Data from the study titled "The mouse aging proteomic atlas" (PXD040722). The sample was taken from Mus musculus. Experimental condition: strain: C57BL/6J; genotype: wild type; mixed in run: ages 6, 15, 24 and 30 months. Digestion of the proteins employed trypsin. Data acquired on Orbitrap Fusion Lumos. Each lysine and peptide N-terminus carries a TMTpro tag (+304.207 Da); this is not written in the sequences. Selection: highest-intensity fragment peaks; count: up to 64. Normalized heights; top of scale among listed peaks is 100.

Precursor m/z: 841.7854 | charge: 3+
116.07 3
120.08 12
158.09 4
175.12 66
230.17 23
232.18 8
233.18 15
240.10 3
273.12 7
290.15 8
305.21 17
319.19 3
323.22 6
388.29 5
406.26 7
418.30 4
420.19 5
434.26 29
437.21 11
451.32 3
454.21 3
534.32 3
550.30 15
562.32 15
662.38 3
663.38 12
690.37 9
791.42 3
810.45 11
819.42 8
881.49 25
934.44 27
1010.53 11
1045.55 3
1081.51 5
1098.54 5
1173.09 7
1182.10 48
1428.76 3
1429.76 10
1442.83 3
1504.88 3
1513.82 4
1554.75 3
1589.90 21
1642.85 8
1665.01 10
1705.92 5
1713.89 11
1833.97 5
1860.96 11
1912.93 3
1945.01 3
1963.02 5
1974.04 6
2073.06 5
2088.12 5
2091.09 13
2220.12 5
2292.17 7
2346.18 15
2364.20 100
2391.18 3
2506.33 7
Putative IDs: {"EQQEDFKEAFLLFDR": "99%"}
Mods: only the fixed ones | Elemental formula: C103[13C]14H177N23[15N]4O34 | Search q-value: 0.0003 | Protein: Myosin light chain 1/3, skeletal muscle isoform (Myl1, P05977) | Protein positions: 44-58 | Precursor neutral mass: 2522.334 Da | Residues the ladder does not order: none
Annotation: 120.08 (immonium F) | 158.09 (y1-NH3) | 175.12 (y1) | 273.12 (y2-NH3) | 290.15 (y2) | 305.21 (cleaved tag) | 406.26 (a1) | 420.19 (y3-NH3) | 434.26 (b1) | 437.21 (y3) | 534.32 (a2) | 550.30 (y4) | 562.32 (b2) | 662.38 (a3) | 663.38 (y5) | 690.37 (b3) | 791.42 (a4) | 810.45 (y6) | 819.42 (b4) | 881.49 (y7) | 934.44 (b5) | 1010.53 (y8) | 1045.55 (y14²⁺) | 1081.51 (b6) | 1442.83 (y9) | 1513.82 (b7) | 1589.90 (y10) | 1642.85 (b8) | 1713.89 (b9) | 1833.97 (y12) | 1860.96 (b10) | 1945.01 (y13-NH3) | 1974.04 (b11) | 2073.06 (y14-NH3)